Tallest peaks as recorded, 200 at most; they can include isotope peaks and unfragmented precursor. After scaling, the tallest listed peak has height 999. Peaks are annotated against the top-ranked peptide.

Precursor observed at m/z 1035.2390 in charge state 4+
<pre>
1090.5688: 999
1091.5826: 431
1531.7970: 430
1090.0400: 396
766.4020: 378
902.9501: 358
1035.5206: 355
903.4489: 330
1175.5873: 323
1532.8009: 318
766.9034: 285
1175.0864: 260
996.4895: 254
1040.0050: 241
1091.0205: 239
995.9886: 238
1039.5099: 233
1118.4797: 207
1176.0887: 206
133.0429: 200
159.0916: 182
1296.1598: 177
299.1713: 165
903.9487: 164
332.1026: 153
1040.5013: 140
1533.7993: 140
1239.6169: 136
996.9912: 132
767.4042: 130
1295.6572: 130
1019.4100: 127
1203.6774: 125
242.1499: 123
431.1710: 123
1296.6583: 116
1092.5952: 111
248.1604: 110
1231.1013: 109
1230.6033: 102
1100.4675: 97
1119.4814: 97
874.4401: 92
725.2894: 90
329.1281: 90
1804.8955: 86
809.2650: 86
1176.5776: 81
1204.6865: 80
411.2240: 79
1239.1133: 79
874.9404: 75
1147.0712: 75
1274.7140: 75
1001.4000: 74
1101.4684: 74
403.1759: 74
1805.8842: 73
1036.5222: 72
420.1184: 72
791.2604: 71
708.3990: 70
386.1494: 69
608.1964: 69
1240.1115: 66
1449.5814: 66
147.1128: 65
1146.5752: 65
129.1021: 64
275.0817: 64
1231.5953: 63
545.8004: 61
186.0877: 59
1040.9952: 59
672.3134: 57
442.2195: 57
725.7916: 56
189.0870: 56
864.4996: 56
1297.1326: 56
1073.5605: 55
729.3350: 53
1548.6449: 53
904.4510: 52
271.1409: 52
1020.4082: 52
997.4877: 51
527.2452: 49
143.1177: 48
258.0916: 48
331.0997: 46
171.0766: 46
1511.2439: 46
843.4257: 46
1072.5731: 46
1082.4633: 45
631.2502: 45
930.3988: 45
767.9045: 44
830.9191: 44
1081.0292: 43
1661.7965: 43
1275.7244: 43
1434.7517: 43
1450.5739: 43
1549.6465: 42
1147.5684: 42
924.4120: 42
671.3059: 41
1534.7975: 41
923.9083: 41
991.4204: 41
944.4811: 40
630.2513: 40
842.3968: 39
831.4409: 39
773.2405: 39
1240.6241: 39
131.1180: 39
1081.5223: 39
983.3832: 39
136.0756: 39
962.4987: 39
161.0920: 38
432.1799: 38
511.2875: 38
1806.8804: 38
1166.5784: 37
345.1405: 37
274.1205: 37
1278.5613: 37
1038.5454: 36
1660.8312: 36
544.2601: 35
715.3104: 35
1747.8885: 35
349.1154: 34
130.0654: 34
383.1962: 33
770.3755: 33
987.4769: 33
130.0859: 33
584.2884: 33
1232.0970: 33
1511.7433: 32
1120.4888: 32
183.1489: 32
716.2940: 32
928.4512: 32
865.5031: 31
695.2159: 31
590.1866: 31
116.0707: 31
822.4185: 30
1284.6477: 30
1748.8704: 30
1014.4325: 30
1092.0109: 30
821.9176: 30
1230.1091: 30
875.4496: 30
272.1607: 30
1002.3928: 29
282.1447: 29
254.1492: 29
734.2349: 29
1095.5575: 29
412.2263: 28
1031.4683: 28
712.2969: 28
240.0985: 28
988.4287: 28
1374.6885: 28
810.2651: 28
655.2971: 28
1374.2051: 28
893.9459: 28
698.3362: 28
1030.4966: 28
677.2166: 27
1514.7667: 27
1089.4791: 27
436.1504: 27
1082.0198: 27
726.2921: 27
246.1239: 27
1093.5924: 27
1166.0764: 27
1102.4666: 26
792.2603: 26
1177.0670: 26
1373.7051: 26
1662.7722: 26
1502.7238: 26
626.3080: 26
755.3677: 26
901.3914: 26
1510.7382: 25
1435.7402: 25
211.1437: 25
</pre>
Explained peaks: y2-NH3²⁺ 116.0707 | y1-H2O 129.1021 | y1-NH3 130.0859 | imm(C(cam)) 133.0429 | imm(Y) 136.0756 | y1 147.1128 | imm(W) 159.0916 | a2 161.0920 | b2-H2O 171.0766 | internal PL-CO 183.1489 | internal QG 186.0877 | b2 189.0870 | internal PL 211.1437 | internal LQ 242.1499 | internal SW-CO 246.1239 | y2 248.1604 | y4-NH3²⁺ 254.1492 | internal PC(cam) 258.0916 | internal NGV 271.1409 | internal GIT 272.1607 | internal SW 274.1205 | internal C(cam)N 275.0817 | internal LQG 299.1713 | internal PC(cam)A 329.1281 | internal C(cam)NG 332.1026 | b3 349.1154 | y3 411.2240 | y3+i 412.2263 | internal C(cam)SGD 420.1184 | internal VC(cam)NG 431.1710 | b4 436.1504 | y9²⁺ 545.8004 | internal PLVC(cam)N 584.2884 | b6-H2O 590.1866 | b6 608.1964 | b7-H2O 677.2166 | y6 708.3990 | b8-H2O 734.2349 | y13²⁺ 766.4020 | y13²⁺+i 766.9034 | y13²⁺+2i 767.4042 | y13²⁺+3i 767.9045 | b9-H2O 791.2604 | b9-H2O+i 792.2603 | b9 809.2650 | b9+i 810.2651 | y14-H2O²⁺ 821.9176 | y14-H2O²⁺+i 822.4185 | y14²⁺ 830.9191 | y7 864.4996 | y7+i 865.5031 | y15²⁺ 874.4401 | y15²⁺+i 874.9404 | y15²⁺+2i 875.4496 | y16-H2O²⁺ 893.9459 | y16²⁺ 902.9501 | y16²⁺+i 903.4489 | y16²⁺+2i 903.9487 | y16²⁺+3i 904.4510 | y17-NH3²⁺ 987.4769 | a11 991.4204 | y17²⁺ 995.9886 | y17²⁺+i 996.4895 | y17²⁺+2i 996.9912 | y17²⁺+3i 997.4877 | b11-H2O 1001.4000 | b11 1019.4100 | b11+i 1020.4082 | y18-H2O²⁺ 1030.4966 | y18²⁺ 1039.5099 | y18²⁺+i 1040.0050 | y18²⁺+2i 1040.5013 | y18²⁺+3i 1040.9952 | y9-H2O 1072.5731 | y9-NH3 1073.5605 | y19-H2O²⁺ 1081.0292 | y19-H2O²⁺+i 1081.5223 | y19-H2O²⁺+2i 1082.0198 | y19²⁺ 1090.0400 | b12-H2O 1100.4675 | b12-H2O+i 1101.4684 | b12-H2O+2i 1102.4666 | b12 1118.4797 | b12+i 1119.4814 | b12+2i 1120.4888 | y20²⁺ 1146.5752 | y20²⁺+i 1147.0712 | y20²⁺+2i 1147.5684 | y21-H2O²⁺ 1166.0764 | y21-H2O²⁺+i 1166.5784 | y21²⁺ 1175.0864 | y21²⁺+i 1175.5873 | y21²⁺+2i 1176.0887 | y10 1203.6774 | y10+i 1204.6865 | y22-H2O²⁺ 1230.1091 | y22-NH3²⁺ 1230.6033 | y22-NH3²⁺+i 1231.1013 | y22-NH3²⁺+2i 1231.5953 | y22-NH3²⁺+3i 1232.0970 | y22²⁺ 1239.1133 | y22²⁺+i 1239.6169 | y22²⁺+2i 1240.1115 | y11 1274.7140 | y11+i 1275.7244 | y23²⁺ 1295.6572 | y23²⁺+i 1296.1598 | y23²⁺+2i 1296.6583 | y25²⁺ 1373.7051 | y25²⁺+i 1374.2051 | y12 1434.7517 | b15 1449.5814 | b15+i 1450.5739 | y27²⁺ 1510.7382 | y27²⁺+i 1511.2439 | y27²⁺+2i 1511.7433 | y13-NH3 1514.7667 | y13 1531.7970 | y13+i 1532.8009 | y13+2i 1533.7993 | y13+3i 1534.7975 | b16 1548.6449 | b16+i 1549.6465 | y14 1660.8312 | y15 1747.8885 | y16 1804.8955 | y16+i 1805.8842 | y16+2i 1806.8804
Possible sequences: {"STC(cam)SGDSGGPLVC(cam)NGVLQGITSWGSEPC(cam)ALPERPSLYTK": "firm, 99%"}
Modifications: carbamidomethylation on C3, carbamidomethylation on C13 and carbamidomethylation on C28
Formula: C175H277N49O61S3
Calculated mass: 4136.9242 Da
Intensity explained: 71%
Species: Homo sapiens
Precursor neutral mass: 4136.927 Da

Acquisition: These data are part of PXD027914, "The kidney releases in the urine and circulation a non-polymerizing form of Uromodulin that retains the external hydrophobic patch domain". Source organism: Homo sapiens. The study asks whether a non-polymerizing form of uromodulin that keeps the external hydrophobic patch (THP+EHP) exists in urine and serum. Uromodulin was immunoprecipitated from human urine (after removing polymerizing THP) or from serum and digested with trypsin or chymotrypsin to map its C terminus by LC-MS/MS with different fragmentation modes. Sample details: material: urine; method: Orbitrap Exploris 480, FAIMS 3 compensation voltages, 180 min gradient. Protease used: trypsin. Dissociation method: HCD.